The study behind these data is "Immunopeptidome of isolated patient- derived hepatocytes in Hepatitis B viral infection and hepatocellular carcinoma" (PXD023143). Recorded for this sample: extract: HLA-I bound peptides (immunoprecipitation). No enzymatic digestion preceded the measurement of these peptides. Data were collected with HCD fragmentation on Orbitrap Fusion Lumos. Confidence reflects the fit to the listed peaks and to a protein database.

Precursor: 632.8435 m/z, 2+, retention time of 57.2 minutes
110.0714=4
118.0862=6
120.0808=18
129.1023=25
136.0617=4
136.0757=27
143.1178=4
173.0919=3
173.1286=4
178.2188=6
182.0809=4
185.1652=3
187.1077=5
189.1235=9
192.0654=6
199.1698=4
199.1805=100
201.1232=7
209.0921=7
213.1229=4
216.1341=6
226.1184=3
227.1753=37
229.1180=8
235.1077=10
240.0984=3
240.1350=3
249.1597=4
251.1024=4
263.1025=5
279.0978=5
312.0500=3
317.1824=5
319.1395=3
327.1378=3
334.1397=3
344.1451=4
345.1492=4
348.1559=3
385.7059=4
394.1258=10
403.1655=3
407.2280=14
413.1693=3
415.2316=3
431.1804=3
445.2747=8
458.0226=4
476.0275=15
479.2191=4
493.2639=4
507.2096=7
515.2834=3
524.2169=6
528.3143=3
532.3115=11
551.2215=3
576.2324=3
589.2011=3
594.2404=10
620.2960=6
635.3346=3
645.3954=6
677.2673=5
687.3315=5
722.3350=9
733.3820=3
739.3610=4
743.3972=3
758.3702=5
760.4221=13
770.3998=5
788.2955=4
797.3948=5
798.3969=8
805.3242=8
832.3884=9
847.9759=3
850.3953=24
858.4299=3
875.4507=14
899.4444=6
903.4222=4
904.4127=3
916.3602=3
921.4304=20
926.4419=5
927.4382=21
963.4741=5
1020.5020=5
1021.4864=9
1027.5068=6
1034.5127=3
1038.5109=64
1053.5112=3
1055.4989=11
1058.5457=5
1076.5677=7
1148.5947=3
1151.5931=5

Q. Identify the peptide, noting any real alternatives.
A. IIYDDLSKQAV, firm, 99%

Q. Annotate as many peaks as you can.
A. y1+ (118.0862); y2+ (189.1235); y3+ (317.1824); y4+ (445.2747); y5+ (532.3115); y6+ (645.3954); y7+ (760.4221); y8+ (875.4507); y9+ (1038.5109); y10+ (1151.5931); b2+ (227.1753); b5+ (620.2960); b6+ (733.3820); b9+ (1076.5677); y5-NH3+ (515.2834); y7-NH3+ (743.3972); y8-NH3+ (858.4299); y9-H2O+ (1020.5020); y9-NH3+ (1021.4864); b9-H2O+ (1058.5457); a2+ (199.1805); int(LS-CO) (173.1286); int(LS) (201.1232); int(SK) (216.1341); int(DL) (229.1180); int(YD-CO) (251.1024); int(YD) (279.0978); int(DDL) (344.1451); int(YDD) (394.1258); int(SKQA) (415.2316); int(DDLS) (431.1804); int(IYDD) (507.2096); imm Y (136.0757)

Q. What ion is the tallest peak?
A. Ion a2+ is the peak at m/z 199.1805: the first 2 residues (II), charge 1+, minus CO.

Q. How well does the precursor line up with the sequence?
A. The calculated m/z is 632.8428, so the error is +1.1 ppm.

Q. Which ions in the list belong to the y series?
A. y1, y2, y3, y4, y5, y6, y7, y8, y9 and y10.

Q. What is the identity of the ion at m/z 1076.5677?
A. The signal at m/z 1076.5677 is annotated b9+: the first 9 residues (IIYDDLSKQ), charge 1+.